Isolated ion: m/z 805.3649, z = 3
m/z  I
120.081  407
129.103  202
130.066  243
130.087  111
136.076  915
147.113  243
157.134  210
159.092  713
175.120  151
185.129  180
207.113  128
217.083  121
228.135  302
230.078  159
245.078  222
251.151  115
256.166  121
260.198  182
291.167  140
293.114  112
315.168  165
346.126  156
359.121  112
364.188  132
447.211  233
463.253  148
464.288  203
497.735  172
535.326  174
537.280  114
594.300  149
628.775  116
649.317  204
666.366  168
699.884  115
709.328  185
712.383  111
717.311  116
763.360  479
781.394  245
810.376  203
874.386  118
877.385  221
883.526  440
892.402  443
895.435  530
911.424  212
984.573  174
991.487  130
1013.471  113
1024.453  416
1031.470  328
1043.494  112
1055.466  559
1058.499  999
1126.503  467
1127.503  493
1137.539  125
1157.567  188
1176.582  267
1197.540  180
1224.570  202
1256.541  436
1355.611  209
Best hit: VQSPIEDFDWAAYENGETAGSK [99%]
Modified residues: none
Elemental formula: C106H152N26O39
Calculated mass: 2413.0710 Da
Precursor error: +0.8 ppm
Cleavages seen: 12 of 21
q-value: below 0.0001
Fragment ions: 147.11 is y1 | 291.17 is y3 | 463.25 is y5 | 649.32 is y7 | 763.36 is y8 | 892.40 is y9 | 1055.47 is y10 | 1126.50 is y11 | 1197.54 is y12 | 228.14 is b2 | 315.17 is b3 | 1031.47 is b9 | 129.10 is y1-H2O | 130.09 is y1-NH3 | 874.39 is y9-H2O | 717.31 is internal-PIEDFD | 120.08 is imm(F) | 136.08 is imm(Y) | 159.09 is imm(W)
Likely interfering peptide: HLSQQDTTTDEVYNDMAGFLK (3+), giving 251.15 is b2 | 260.20 is y2 | 464.29 is y4 | 535.33 is y5 | 594.30 is b5 | 666.37 is y6 | 709.33 is b6 | 781.39 is y7 | 810.38 is b7 | 895.44 is y8 | 911.42 is b8 | 1058.50 is y9 | 1127.50 is b10 | 1157.57 is y10 | 1256.54 is b11 | 1355.61 is b12

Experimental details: Sample conditions: organism: mouse cecal microbiota; treatment: 100% U-13C glucose labelling; medium: deoxygenated M9 medium with 0.3 g/L sodium thioglycolate; setting: anaerobic incubation. Enzyme used for proteolysis: trypsin. Instrument = Orbitrap Fusion Lumos; fragmentation = HCD.